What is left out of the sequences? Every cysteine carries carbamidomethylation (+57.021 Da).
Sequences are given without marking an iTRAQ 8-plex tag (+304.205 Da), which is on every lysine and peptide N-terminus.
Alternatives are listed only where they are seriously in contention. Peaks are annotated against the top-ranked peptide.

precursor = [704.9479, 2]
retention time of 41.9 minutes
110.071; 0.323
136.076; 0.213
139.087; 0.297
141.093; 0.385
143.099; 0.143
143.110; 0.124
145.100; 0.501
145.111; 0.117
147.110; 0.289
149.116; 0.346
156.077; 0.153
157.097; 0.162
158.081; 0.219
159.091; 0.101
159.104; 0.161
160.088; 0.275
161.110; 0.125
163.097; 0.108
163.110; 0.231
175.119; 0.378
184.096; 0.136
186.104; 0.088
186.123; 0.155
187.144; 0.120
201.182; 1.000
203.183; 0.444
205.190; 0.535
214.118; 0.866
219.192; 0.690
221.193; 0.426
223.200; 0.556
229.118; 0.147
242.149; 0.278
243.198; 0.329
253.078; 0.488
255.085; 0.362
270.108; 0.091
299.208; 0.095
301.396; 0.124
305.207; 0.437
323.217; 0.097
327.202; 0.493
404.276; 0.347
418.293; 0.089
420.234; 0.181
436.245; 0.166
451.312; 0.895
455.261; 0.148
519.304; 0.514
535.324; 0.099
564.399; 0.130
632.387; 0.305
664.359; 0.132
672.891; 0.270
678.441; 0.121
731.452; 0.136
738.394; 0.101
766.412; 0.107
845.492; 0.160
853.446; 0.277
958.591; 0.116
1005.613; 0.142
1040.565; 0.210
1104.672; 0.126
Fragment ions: 451.312 = y1+, 519.304 = b2+, 305.207 = whole tag, 404.276 = b1+, 632.387 = b3+, 845.492 = b5+, 1005.613 = y6+, 731.452 = b4+, 564.399 = y2+, 678.441 = y3+, 958.591 = b6+
Interpretation: VDLVNLK
Assignment confidence: almost certain, 98%
Elemental formula: C50[13C]14H113N15[15N]2O17
Theoretical neutral mass: 1407.8911 Da
Explained intensity: 19%
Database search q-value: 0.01
Source protein: DUF885 domain-containing protein (C7M84_006195, A0A423TFI1)
Protein positions: 91-97
Species: Penaeus vannamei
Measured neutral mass: 1407.881 Da

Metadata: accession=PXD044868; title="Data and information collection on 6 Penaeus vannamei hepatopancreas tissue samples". Species of origin: Penaeus vannamei. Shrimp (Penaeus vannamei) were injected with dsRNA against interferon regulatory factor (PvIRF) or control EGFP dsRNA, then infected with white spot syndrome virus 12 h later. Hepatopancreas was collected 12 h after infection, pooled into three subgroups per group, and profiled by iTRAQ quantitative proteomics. Experimental condition: material: hepatopancreas; treatment: white spot syndrome virus infection; time: 12 h post infection. For digestion, trypsin was used. Analysis was carried out on Q Exactive HF.